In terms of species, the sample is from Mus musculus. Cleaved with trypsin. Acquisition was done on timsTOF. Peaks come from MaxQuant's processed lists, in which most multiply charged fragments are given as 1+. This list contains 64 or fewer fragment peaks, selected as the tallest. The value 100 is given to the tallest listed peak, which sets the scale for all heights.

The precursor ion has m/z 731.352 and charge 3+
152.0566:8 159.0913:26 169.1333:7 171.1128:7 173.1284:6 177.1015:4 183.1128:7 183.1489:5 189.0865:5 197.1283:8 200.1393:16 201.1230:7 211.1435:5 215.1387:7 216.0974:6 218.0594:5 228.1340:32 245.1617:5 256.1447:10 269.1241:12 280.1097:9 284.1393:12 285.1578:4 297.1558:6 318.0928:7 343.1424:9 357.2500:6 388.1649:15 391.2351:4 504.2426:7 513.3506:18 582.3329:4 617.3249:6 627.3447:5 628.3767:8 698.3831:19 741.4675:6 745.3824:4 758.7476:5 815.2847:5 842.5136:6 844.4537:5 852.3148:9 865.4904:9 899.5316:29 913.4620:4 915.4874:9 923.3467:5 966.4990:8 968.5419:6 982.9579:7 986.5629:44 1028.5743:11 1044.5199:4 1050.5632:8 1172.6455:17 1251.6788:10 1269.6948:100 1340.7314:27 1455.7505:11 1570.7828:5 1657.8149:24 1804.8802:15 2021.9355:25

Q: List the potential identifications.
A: [+57.0215]-LGC[+57.0215]FSDDAPWSGTLDRPLK - 85%

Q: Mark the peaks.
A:
1269.6948  y11
986.5629  y9
228.1340  b2
899.5316  y8
1340.7314  y12
159.0913  imm W
2021.9355  y18
1657.8149  y15
513.3506  y4
1172.6455  y10
200.1393  a2
1804.8802  y16
388.1649  b3
284.1393  int. PW
1455.7505  y13
1251.6788  y11-H2O
256.1447  int. PW-CO
852.3148  b7
197.1283  int. TL-H2O
628.3767  y5
982.9579  y17++
171.1128  b1
318.0928  int. SDD
215.1387  int. TL
842.5136  y7
741.4675  y6
357.2500  y3
218.0594  int. GC[+57.0215]
1570.7828  y14
183.1489  int. PL-CO
211.1435  int. PL

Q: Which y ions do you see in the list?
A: y3, y4, y5, y6, y7, y8, y9, y10, y11, y12, y13, y14, y15, y16, y17 and y18.

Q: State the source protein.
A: Pancreatic triacylglycerol lipase (Pnlip, Q6P8U6), residues 24 to 42 (not unique: other genes encoding it, 1).

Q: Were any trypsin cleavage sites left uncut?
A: No.

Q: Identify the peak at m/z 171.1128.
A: m/z 171.1128 represents b1, namely the first residue (L), charge 1+.